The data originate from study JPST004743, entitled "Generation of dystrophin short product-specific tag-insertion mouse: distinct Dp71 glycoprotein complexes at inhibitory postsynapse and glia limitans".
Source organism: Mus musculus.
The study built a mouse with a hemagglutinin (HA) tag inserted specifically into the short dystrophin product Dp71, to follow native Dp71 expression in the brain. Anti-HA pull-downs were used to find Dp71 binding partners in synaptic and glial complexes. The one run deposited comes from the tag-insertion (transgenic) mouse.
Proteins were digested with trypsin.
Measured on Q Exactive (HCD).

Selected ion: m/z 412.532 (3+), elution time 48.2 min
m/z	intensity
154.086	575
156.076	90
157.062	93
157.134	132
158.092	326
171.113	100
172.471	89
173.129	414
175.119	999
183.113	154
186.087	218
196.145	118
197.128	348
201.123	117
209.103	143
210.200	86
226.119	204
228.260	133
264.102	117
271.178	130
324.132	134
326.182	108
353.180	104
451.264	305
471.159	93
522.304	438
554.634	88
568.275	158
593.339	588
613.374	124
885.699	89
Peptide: AHDM[+15.9949]TAAAYLR (confident, 99%)
PTMs: oxidation on M4
Theoretical neutral mass: 1234.5765 Da
Intensity explained: 46%
Protein: Intermembrane lipid transfer protein VPS13C (Vps13c, Q8BX70)
Taxon: Mus musculus
Peak identities: y1+ at 175.119, y5+ at 593.339, y4+ at 522.304, y1-NH3+ at 158.092, y3+ at 451.264, b2+ at 209.103, b3+ at 324.132, y2-NH3+ at 271.178, b4+ at 471.159